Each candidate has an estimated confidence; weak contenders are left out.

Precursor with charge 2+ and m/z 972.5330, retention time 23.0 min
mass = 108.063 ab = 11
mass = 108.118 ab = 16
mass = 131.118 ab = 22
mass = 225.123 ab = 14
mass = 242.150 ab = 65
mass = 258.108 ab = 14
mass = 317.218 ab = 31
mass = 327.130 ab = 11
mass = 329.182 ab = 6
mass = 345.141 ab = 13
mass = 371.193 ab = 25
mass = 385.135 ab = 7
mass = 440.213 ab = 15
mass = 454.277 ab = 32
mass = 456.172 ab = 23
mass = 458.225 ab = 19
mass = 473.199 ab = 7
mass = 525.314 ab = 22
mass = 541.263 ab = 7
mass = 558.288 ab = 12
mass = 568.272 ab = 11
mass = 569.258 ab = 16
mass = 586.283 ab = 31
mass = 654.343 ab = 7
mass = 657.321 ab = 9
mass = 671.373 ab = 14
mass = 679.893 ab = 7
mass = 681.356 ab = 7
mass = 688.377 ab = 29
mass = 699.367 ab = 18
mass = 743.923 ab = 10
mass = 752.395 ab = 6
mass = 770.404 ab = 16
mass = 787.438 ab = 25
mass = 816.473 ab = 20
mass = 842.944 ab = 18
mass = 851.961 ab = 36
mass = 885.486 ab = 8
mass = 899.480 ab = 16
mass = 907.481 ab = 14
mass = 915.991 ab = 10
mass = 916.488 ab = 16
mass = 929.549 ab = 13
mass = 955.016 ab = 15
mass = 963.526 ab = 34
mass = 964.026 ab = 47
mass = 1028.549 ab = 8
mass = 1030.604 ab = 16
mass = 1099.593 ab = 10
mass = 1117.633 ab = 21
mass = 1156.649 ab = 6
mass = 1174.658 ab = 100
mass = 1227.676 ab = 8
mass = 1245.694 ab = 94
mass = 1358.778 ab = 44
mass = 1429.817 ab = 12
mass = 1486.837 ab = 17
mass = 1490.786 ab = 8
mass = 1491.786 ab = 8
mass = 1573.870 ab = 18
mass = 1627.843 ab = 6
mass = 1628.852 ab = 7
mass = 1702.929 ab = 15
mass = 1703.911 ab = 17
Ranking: {"LQESGALAGSTLKYAHGLK": "very strong"}
Modifications: none
Elemental formula: C86H142N24O27
Calculated monoisotopic mass: 1943.0476 Da
Mass error: +2.0 ppm
Intensity explained: 84%
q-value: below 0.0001
Taxon: Akkermansia muciniphila
Residues whose order the peaks leave open: G17-L18
Identified fragments: 225.123 -> b2-NH3+ | 242.150 -> b2+ | 258.108 -> int. QE | 317.218 -> y3+ | 327.130 -> int. QES-H2O | 329.182 -> int. SGAL | 345.141 -> int. QES | 371.193 -> b3+ | 440.213 -> b4-H2O+ | 454.277 -> y4+ | 458.225 -> b4+ | 525.314 -> y5+ | 558.288 -> a6+ | 568.272 -> b6-H2O+ | 569.258 -> b6-NH3+ | 586.283 -> b6+ | 671.373 -> y13-NH3++ | 679.893 -> y13++ | 681.356 -> b7-H2O+ | 688.377 -> y6+ | 699.367 -> b7+ | 743.923 -> y15++ | 752.395 -> b8-H2O+ | 770.404 -> b8+ | 787.438 -> y16++ | 816.473 -> y7+ | 851.961 -> y17++ | 899.480 -> b18++ | 907.481 -> y18-NH3++ | 915.991 -> y18++ | 916.488 -> y18++ isotope | 929.549 -> y8+ | 963.526 -> precursor-H2O++ | 964.026 -> precursor-NH3++ | 1030.604 -> y9+ | 1117.633 -> y10+ | 1156.649 -> y11-H2O+ | 1174.658 -> y11+ | 1227.676 -> y12-H2O+ | 1245.694 -> y12+ | 1358.778 -> y13+ | 1429.817 -> y14+ | 1486.837 -> y15+ | 1490.786 -> b15+ | 1491.786 -> b15+ isotope | 1573.870 -> y16+ | 1627.843 -> b16+ | 1628.852 -> b16+ isotope

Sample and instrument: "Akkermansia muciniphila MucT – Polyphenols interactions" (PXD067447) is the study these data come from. The origin of the sample is Akkermansia muciniphila ATCC BAA-835. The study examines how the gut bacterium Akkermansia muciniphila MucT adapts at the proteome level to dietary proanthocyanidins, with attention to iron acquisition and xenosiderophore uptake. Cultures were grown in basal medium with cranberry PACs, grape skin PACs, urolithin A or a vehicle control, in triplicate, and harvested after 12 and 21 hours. Sample details: strain: MucT (ATCC BAA-835); material: cells; medium: basal medium; treatment: vehicle control; time: 21 h. Digestion was done with trypsin. Setup: Orbitrap Exploris 480, HCD.